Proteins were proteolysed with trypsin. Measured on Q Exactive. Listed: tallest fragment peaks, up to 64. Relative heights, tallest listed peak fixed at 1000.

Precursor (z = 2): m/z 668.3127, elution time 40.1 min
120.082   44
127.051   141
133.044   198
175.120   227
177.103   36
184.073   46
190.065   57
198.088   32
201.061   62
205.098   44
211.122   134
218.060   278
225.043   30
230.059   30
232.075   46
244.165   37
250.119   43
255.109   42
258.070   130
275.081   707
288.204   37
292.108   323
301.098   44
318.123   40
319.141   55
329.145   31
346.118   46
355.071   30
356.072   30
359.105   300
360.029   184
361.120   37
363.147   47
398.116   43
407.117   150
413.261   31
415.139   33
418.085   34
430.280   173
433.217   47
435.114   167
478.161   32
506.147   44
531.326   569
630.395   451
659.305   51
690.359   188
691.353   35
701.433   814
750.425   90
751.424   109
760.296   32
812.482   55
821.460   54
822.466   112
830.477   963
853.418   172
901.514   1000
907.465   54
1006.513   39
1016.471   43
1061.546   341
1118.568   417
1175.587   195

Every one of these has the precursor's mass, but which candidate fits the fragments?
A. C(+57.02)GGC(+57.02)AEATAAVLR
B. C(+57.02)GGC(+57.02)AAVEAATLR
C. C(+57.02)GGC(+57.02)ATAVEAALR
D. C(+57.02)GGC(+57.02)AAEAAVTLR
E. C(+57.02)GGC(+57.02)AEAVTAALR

The peptide is C(+57.02)GGC(+57.02)AEAVTAALR (E).

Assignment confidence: firm, 99%
Peak identities: 901.514 y9 | 830.477 y8 | 701.433 y7 | 275.081 b3 | 531.326 y5 | 630.395 y6 | 1118.568 y11 | 1061.546 y10 | 218.060 b2 | 175.120 y1 | 133.044 a1 | 1175.587 y12 | 430.280 y4 | 435.114 b4 | 407.117 a4 | 190.065 a2 | 659.305 precursor-18(2+) | 232.075 internal C(+57.02)A | 346.118 internal GGC(+57.02)A | 506.147 b5 | 288.204 y2 | 361.120 internal C(+57.02)AE